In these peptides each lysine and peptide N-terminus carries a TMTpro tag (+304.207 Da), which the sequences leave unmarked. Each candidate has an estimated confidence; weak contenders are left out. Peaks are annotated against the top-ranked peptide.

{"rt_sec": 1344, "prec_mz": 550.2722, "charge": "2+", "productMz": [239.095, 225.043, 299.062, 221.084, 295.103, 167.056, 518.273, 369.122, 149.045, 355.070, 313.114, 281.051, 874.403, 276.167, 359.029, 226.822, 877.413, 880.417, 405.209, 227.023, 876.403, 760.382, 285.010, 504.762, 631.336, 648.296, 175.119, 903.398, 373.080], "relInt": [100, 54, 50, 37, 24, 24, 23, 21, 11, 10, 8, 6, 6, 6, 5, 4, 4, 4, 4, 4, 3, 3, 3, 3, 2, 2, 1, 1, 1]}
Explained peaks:
ion	m/z
y(1)+ +R	175.119
y(2)+ +T	276.167
y(3)+ +E	405.209
y(6)+ +GAD	648.296
b(4)-CH4SO+	631.336
b(5)-CH4SO+	760.382
precursor-CH4SO++	518.273
Call: M[Oxidation]GADETR, high
Modifications: oxidation on M1
Precursor mass error: -0.2 ppm
Intensity explained: 10%
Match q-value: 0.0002

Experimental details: Proteins were subjected to digestion with trypsin. The measurements were made on Orbitrap Fusion Lumos.